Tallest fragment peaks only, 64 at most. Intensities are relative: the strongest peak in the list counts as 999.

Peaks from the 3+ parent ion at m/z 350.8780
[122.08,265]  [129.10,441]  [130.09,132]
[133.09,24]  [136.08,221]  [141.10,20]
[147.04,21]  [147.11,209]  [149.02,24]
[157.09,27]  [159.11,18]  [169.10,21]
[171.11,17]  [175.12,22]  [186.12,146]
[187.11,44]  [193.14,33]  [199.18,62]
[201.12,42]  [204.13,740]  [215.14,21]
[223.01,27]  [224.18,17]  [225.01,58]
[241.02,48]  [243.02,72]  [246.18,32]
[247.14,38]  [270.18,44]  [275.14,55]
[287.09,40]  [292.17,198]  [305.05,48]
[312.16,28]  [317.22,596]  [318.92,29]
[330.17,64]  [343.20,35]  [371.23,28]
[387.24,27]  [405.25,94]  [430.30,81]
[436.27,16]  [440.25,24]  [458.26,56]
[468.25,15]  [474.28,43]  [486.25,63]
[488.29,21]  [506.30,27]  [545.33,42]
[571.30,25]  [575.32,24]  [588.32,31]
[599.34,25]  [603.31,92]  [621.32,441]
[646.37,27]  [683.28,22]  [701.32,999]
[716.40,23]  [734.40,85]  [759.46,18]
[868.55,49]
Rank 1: YKITDIIGK
Posterior probability: 0.99
Modified residues: none
Chemical formula: C49H83N11O14
Monoisotopic mass: 1049.6121 Da
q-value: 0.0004
From protein: Acetyl-CoA carboxylase 1 (ACACA, Q13085)
Organism: Homo sapiens
Measured neutral mass: 1049.612 Da
Labelled peaks: 147.11 [y1] | 204.13 [y2] | 317.22 [y3] | 159.11 [y3++] | 430.30 [y4] | 545.33 [y5] | 646.37 [y6] | 759.46 [y7] | 292.17 [b2] | 405.25 [b3] | 506.30 [b4] | 621.32 [b5] | 734.40 [b6] | 129.10 [y1-H2O] | 130.09 [y1-NH3] | 186.12 [y2-H2O] | 187.11 [y2-NH3] | 371.23 [y7-H2O++] | 275.14 [b2-NH3] | 387.24 [b3-H2O] | 488.29 [b4-H2O] | 603.31 [b5-H2O] | 716.40 [b6-H2O] | 171.11 [int IG] | 215.14 [int IT] | 312.16 [int ITD-H2O] | 330.17 [int ITD] | 458.26 [int KITD] | 136.08 [imm(Y)]

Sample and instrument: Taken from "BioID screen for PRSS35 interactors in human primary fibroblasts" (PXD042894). This sample is of Homo sapiens origin. Streptavidin pull-down of biotinylated proteins, on-bead trypsin digestion, peptides in 0.1% formic acid; NanoAcquity UPLC coupled to Q Exactive HF, LC-MS/MS. Digestion was done with trypsin. Run on Q Exactive HF.